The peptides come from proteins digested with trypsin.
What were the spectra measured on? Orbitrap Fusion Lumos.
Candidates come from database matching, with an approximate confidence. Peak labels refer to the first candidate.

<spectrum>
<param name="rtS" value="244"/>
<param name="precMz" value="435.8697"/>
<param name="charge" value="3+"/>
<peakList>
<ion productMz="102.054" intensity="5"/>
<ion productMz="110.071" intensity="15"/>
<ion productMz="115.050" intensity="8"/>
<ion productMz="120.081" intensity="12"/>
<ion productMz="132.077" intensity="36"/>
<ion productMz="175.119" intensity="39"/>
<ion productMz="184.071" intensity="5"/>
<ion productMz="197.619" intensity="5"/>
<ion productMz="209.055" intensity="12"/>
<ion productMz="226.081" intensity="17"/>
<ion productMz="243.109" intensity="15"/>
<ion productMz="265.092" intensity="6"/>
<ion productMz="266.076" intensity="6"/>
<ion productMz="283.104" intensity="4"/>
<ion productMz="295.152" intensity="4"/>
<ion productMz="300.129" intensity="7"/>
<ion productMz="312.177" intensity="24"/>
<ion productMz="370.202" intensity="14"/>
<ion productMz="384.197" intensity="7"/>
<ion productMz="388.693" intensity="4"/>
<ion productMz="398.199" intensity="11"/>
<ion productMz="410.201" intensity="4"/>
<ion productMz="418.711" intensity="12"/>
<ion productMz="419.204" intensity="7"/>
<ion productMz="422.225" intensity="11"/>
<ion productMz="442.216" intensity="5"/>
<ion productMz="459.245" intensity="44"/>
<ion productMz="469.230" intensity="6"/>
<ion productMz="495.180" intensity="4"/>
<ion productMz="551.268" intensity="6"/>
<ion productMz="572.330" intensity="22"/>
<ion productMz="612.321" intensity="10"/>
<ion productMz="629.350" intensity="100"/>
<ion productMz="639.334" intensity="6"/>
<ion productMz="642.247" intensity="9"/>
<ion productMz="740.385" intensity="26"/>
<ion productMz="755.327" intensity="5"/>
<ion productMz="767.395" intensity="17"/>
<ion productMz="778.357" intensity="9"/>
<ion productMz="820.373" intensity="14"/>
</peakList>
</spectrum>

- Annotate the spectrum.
  175.119 y1, 495.180 y3, 642.247 y4, 755.327 y5, 422.225 b3, 551.268 b4, 102.054 immonium E, 110.071 immonium H, 120.081 immonium F

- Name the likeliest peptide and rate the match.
  RQHELFC(+57.02)C(+57.02)R
Probability correct: 99%

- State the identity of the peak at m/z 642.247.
  At m/z 642.247 the ion is y4, which denotes the last 4 residues (FCCR), charge 1+.

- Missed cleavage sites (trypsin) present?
  Total missed: 1 (after R1).

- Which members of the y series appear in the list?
  y1, y3, y4 and y5.

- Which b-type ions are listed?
  b3 and b4.